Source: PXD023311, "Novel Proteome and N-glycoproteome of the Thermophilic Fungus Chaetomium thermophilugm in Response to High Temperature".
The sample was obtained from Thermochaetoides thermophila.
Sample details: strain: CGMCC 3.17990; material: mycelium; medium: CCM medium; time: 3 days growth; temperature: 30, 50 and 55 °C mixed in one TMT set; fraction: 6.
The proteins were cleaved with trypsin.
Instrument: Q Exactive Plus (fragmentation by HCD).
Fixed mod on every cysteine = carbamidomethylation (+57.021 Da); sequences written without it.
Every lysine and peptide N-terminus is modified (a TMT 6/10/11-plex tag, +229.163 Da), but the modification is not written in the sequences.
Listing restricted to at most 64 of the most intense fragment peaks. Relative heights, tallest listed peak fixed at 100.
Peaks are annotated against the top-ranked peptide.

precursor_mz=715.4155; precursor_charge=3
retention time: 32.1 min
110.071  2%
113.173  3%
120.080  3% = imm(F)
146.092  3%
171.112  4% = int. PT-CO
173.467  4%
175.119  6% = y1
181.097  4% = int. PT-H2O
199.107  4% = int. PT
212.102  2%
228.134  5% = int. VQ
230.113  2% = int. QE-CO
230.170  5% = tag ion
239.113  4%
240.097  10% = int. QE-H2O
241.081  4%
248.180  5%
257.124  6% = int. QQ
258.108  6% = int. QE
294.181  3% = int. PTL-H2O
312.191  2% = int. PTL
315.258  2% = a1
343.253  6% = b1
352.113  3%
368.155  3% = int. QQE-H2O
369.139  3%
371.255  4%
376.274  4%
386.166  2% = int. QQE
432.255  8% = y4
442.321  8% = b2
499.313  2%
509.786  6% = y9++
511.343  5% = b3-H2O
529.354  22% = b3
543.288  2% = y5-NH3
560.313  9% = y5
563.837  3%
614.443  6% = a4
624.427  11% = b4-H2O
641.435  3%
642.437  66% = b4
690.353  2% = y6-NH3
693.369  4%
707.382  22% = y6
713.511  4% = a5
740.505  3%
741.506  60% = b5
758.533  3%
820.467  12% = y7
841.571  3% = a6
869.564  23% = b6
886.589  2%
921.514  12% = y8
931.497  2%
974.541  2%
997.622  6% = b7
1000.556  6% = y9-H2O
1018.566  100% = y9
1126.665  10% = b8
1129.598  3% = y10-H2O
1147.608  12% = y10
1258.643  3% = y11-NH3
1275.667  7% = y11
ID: IVSLVQQEPTLFQGSIR
Confidence: near certain, 99%
PTMs: only the fixed ones; Monoisotopic mass: 2143.2204 Da; Precursor mass error: +2.0 ppm; Share of listed intensity explained: 89%; Cleavages seen: 14 of 16; From protein: Uncharacterized protein (CTHT_0072760, G0SG01); Protein positions: 1097-1113